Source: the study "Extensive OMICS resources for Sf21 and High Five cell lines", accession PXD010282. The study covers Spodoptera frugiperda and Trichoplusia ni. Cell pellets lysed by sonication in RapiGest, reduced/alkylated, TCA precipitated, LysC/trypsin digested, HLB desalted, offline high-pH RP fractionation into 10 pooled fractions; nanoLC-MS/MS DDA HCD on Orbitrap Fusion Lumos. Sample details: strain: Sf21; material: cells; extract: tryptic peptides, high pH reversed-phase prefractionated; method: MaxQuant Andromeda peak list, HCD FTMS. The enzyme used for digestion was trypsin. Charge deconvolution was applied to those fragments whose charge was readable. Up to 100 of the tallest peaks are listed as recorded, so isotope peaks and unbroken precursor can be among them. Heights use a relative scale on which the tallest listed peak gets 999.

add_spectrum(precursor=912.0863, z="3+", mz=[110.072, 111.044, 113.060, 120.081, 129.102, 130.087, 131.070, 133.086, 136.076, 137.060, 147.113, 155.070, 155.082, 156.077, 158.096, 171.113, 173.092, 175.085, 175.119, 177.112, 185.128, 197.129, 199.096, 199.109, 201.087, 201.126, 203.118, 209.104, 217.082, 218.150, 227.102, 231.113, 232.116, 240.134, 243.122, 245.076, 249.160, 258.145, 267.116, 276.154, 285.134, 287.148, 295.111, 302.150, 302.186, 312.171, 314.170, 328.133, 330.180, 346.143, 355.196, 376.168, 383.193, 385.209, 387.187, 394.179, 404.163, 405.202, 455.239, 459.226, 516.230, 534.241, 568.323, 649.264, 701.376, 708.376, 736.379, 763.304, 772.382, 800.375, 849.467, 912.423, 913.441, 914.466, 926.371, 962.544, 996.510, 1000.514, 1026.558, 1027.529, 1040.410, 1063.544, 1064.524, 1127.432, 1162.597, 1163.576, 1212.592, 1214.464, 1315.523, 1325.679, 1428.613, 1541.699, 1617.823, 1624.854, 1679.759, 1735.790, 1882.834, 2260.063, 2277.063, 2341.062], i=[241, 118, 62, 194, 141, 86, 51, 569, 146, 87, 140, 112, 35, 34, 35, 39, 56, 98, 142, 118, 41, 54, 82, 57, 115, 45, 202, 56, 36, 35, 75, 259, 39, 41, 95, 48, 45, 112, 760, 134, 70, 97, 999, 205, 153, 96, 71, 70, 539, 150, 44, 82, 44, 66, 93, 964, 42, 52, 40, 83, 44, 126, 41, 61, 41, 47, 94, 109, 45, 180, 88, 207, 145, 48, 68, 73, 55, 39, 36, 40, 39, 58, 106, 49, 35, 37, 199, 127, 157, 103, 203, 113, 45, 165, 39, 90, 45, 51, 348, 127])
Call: MYVPTM(ox)IFGHLLTSSNYNDEEEK - about even / M(ox)FVPTM(ox)IFGHLLTSSNYNDEEEK - less likely
Observed mass: 2733.237 Da
Fragment assignments (best match):
110.072,Imm-H
120.081,Imm-F
129.102,y(1)-H2O
130.087,y(1)-NH3
136.076,Imm-Y
147.113,y(1)
171.113,int. PT-CO
197.129,int. VP
199.109,int. PT
217.082,int. DE-CO
245.076,int. DE
258.145,y(2)-H2O
267.116,a(2)
276.154,y(2)
295.111,b(2)
328.133,int. PTM(ox)-H2O
346.143,int. PTM(ox)
376.168,b(3)-H2O
387.187,y(3)-H2O
394.179,b(3)
405.202,y(3)
455.239,int. IFGH
459.226,int. PTM(ox)I
516.230,y(4)-H2O
534.241,y(4)
649.264,y(5)
763.304,y(6)
926.371,y(7)
1040.410,y(8)
1127.432,y(9)
1214.464,y(10)
1315.523,y(11)
1428.613,y(12)
1541.699,y(13)
1735.790,y(15)
1882.834,y(16)
2277.063,y(20)-CH4SO
2341.062,y(20)